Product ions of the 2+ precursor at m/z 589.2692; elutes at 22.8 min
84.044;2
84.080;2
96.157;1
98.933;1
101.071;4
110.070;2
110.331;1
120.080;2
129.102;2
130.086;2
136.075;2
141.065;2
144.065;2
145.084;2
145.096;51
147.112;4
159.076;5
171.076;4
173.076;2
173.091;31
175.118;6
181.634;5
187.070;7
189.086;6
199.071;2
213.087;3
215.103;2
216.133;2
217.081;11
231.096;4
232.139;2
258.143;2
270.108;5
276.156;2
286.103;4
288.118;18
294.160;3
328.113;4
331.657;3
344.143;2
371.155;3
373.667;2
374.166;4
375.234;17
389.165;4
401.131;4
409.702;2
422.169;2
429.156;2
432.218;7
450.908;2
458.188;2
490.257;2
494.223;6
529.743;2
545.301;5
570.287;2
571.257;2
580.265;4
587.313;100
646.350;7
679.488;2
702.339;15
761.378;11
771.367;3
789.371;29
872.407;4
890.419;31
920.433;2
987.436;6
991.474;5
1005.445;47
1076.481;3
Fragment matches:
145.10  a2
159.08  AD-CO internal
171.08  TS-H2O internal
173.09  b2
175.12  y1
187.07  AD internal
189.09  TS internal
199.07  DT-H2O internal
213.09  DP internal
217.08  DT internal
270.11  b3-H2O
288.12  b3
294.16  y5 2+
328.11  DPD internal
371.16  b4-H2O
375.23  y3
389.17  b4
458.19  b5-H2O
490.26  y4
494.22  y9-H2O 2+
529.74  y10-H2O 2+
570.29  y5-NH3
580.27  prec-H2O 2+
587.31  y5
702.34  y6
771.37  y7-H2O
789.37  y7
872.41  y8-H2O
890.42  y8
987.44  y9-H2O
1005.45  y9
1076.48  y10
Best match: TADTSDPDSLR (99%)
Calculated mass: 1176.5259 Da | Mass error: -1.7 ppm | Cleavages seen: 9 of 10 | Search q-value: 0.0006 | Neutral mass: 1176.524 Da

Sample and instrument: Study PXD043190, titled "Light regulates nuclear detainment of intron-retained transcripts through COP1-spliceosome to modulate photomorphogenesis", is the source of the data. The biological source of the sample is Arabidopsis thaliana. Digestion enzyme: trypsin. Mass spectrometer Orbitrap Fusion, fragmentation HCD.